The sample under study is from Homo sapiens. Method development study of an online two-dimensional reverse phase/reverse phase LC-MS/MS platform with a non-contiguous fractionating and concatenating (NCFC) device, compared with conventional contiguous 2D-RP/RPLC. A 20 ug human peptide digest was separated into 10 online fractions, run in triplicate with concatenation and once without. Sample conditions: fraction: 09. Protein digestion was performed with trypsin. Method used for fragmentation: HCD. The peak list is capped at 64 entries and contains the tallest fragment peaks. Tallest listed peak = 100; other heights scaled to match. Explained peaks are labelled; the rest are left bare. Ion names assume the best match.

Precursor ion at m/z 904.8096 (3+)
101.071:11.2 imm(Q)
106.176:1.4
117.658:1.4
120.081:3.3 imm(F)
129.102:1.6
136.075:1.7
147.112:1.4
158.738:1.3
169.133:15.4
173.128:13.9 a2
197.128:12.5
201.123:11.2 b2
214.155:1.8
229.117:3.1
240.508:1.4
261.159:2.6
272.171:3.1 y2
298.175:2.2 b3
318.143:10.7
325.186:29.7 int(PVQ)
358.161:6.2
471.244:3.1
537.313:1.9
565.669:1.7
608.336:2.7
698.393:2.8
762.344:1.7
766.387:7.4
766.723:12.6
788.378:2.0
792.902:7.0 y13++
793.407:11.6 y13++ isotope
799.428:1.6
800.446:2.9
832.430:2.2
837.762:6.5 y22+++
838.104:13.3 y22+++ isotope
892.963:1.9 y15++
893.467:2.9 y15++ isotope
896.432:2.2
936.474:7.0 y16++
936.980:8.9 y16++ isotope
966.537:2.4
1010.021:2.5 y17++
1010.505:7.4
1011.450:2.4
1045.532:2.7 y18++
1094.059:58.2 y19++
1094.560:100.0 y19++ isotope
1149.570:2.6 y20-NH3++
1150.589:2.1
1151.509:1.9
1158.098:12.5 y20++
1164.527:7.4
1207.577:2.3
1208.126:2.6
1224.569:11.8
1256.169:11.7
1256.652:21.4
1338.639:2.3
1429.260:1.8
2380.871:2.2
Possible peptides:
1) TVPVQPAFSTVPFSQPVC(+57.02)FPPRPR picked at isotope +1 (90%)
Molecular formula: C126H191N33O32S
Intensity explained: 63%
Bonds covered: 10 of 23
Neutral mass: 2711.407 Da (M+1 peak)